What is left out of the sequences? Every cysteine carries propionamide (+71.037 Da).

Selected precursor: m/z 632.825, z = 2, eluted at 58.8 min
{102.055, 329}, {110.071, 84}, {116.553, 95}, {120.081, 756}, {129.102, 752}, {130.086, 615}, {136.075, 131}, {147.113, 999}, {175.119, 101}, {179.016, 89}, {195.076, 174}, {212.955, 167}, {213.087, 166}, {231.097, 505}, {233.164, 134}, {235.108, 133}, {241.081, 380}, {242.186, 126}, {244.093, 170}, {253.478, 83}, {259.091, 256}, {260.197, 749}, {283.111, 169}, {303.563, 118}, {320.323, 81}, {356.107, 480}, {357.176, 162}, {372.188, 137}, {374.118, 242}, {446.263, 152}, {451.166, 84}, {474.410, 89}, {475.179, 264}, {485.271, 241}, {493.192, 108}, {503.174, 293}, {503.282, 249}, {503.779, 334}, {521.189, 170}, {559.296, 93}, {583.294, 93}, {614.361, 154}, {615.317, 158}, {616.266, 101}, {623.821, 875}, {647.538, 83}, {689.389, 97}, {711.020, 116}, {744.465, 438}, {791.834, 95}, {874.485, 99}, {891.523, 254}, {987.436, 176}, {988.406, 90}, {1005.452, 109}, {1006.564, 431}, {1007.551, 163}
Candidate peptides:
- EEDFIKNELK: 0.99
Molecular formula: C56H89N13O20
Calculated mass: 1263.6347 Da
Matched intensity: 78%
Source protein: Coactosin-like protein (COTL1, Q2HJ57)
Position in protein: 121-130
Neutral mass: 1263.635 Da
Peptide ends: one end was not made by the enzyme
Peak annotations: 102.055 a1+, 120.081 immonium F, 129.102 y1-H2O+, 130.086 y1-NH3+, 147.113 y1+, 231.097 a2+, 241.081 b2-H2O+, 242.186 y2-H2O+, 244.093 int. NE, 259.091 b2+, 260.197 y2+, 356.107 b3-H2O+, 357.176 int. NEL, 372.188 int. KNE, 374.118 b3+, 446.263 y7++, 485.271 y4-H2O+, 493.192 a4+, 503.174 b4-H2O+, 503.282 y4+, 503.779 y8++, 521.189 b4+, 559.296 y9-H2O++, 614.361 y5-NH3+, 616.266 b5-H2O+, 623.821 prec-H2O++, 744.465 y6+, 891.523 y7+, 987.436 b8-H2O+, 988.406 b8-NH3+, 1005.452 b8+, 1006.564 y8+

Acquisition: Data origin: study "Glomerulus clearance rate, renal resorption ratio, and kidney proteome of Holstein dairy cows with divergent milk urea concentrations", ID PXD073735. The sample derives from Bos taurus. Recorded for this sample: strain: German Holstein; material: kidney cortex and medulla; medium: total mixed ration, 15% crude protein. Enzymatic digestion was performed using trypsin. Instrument = Q Exactive HF.